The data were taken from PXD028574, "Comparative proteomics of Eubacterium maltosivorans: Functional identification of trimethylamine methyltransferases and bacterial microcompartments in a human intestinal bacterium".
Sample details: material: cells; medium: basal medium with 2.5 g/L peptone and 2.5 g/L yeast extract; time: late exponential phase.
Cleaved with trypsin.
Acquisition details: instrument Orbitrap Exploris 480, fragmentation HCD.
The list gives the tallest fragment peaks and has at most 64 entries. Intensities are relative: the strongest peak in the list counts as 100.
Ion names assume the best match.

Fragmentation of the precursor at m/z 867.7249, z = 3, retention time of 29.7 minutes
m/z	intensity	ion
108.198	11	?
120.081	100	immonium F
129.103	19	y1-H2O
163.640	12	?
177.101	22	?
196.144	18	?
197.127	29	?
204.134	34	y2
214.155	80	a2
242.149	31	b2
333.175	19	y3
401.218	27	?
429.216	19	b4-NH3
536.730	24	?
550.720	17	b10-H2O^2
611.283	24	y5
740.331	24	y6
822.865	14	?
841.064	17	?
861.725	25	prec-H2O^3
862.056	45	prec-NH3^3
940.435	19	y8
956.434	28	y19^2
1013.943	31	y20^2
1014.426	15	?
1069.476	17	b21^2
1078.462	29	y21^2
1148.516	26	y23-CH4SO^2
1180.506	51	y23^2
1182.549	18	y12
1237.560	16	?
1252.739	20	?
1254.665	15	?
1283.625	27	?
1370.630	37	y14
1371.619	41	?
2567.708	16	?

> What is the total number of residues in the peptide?
The peptide has 25 residues.

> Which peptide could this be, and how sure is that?
QLGFEDGM(+15.99)SHISTGGGASLEFMEGK [very high, 99%]

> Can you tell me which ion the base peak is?
The ion at m/z 120.081 is immonium F, corresponding to the immonium ion of phenylalanine.